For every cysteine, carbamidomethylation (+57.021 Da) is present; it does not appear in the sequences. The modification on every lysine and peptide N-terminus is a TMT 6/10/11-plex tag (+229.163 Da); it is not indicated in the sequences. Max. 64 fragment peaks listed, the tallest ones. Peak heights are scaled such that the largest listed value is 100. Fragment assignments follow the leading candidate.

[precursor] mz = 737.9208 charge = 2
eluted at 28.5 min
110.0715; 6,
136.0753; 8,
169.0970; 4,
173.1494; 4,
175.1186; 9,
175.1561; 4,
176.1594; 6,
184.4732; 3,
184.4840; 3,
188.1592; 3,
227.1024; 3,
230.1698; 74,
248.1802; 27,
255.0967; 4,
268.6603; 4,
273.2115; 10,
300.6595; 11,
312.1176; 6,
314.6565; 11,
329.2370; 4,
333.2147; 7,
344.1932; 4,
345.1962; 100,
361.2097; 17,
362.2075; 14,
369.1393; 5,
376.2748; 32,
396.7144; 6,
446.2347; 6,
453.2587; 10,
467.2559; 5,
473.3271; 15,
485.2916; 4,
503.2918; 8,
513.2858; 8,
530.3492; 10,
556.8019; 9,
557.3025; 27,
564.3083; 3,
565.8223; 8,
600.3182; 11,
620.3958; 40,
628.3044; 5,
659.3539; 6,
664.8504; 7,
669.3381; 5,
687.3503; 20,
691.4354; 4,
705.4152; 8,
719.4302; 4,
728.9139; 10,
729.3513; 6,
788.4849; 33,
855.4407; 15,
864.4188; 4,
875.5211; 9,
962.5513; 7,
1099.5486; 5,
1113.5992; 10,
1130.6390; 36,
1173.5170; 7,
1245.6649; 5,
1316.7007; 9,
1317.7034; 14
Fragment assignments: int(PA) at 169.0970; intact tag at 230.1698; b1 at 345.1962; y1 at 376.2748; a3 at 485.2916; b3 at 513.2858; y9^2 at 565.8223; b4 at 600.3182; y3 at 620.3958; a5 at 659.3539; b5-H2O at 669.3381; b5 at 687.3503; y4 at 691.4354; parent-H2O^2 at 728.9139; y5 at 788.4849; b7 at 855.4407; y6 at 875.5211; y7 at 962.5513; y9 at 1130.6390
Shortlist:
1. DPASSPAPFK (0.99)
Chemical formula: C62[13C]8H109N13[15N]2O19 | Monoisotopic mass: 1473.8233 Da | Matched intensity: 54% | Backbone bonds with an ion: 7 of 9 | Termini: one end was not made by the enzyme

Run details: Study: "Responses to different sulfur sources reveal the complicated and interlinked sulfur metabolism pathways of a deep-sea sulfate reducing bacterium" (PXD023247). The sample analysed here came from Oceanidesulfovibrio marinus. The sample: run type: fraction series; strain: CS1; material: cells. Proteolysis: trypsin. Instrument and fragmentation method: Q Exactive Plus, HCD.